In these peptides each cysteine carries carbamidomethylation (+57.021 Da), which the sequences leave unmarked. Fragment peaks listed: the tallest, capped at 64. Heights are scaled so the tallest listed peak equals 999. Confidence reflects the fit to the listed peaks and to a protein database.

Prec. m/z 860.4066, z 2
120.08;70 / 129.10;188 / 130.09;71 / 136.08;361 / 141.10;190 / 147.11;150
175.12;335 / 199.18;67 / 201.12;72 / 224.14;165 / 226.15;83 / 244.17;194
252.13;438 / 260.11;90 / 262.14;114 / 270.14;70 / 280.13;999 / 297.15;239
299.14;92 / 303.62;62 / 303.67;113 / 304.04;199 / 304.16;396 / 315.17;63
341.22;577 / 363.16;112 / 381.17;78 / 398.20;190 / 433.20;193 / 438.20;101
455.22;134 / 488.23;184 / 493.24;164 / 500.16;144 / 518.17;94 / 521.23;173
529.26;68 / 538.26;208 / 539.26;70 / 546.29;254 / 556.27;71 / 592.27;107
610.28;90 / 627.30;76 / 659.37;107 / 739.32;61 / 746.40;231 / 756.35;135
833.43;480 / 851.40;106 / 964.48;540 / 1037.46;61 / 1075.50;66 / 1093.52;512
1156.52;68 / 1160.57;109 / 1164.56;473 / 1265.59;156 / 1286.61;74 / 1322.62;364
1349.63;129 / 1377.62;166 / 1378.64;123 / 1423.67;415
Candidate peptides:
- KPENSAESNTEETKR [90%]
Modified residues: none; Chemical formula: C68H114N22O30; Theoretical neutral mass: 1718.8071 Da; Precursor error: -4.9 ppm; Intensity explained: 26%; Bonds covered: 5 of 14; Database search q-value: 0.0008; Source protein: Protein SAAL1 (SAAL1, Q96ER3); Residues: 369-383; Measured neutral mass: 1718.799 Da
Peak assignments:
| m/z | ion |
|---|---|
| 175.12 | y1+ |
| 226.15 | b2+ |
| 488.23 | internal-EETK |
| 521.23 | b10-NH3++ |
| 538.26 | b5-H2O+ |
| 539.26 | b5-NH3+ |
| 556.27 | b5+ |
| 610.28 | b6-NH3+ |
| 627.30 | b6+ |
| 739.32 | b7-NH3+ |
| 756.35 | b7+ |
| 851.40 | parent-H2O++ |
| 964.48 | y8+ |
| 1075.50 | y9-H2O+ |
| 1093.52 | y9+ |
| 1164.56 | y10+ |

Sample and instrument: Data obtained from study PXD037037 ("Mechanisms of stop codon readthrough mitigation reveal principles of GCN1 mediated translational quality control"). Organisms in this study: Caenorhabditis elegans and Homo sapiens. Proteins were subjected to digestion with trypsin. The peptide ions were fragmented by HCD; the mass spectrometer was Q Exactive HF.